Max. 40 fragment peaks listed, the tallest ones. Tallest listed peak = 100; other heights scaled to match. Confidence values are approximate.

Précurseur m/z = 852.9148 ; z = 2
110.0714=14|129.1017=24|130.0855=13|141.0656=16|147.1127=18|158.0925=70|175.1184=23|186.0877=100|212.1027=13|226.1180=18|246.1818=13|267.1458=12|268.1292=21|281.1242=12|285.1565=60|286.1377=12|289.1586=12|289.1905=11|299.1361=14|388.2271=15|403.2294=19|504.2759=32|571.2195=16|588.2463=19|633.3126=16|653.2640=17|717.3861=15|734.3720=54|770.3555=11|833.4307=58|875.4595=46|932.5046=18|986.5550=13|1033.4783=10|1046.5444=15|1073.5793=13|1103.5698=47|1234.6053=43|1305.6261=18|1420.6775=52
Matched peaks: y1 147.1127, y3 289.1905, y4 403.2294, y5 504.2759, y6 633.3126, y7 734.3720, y8 833.4307, y9 932.5046, y10 1046.5444, y11 1103.5698, y12 1234.6053, y13 1305.6261, y14 1420.6775, b2 186.0877, b3 285.1565, y1-18 129.1017, y1-17 130.0855, b3-18 267.1458, b3-17 268.1292, a2 158.0925, int AVD 286.1377
What it could be:
  NAVDAMGNVVTETNAAK: 0.99
Mods: none; Share of listed intensity explained: 70%; Bonds covered: 14 of 16; Protein match: Outer membrane protein U (ompU, P0C6Q6); Location: 181-197; Taxon: Vibrio cholerae; Neutral mass: 1703.815 Da

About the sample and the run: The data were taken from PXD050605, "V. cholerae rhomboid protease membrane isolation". Sample source (organism): Vibrio cholerae O1 biovar El Tor str. N16961. The sample: strain: N16961; material: membrane fraction; fraction: gel band 10. Cleavage enzyme: trypsin. Instrument = Orbitrap Fusion Lumos.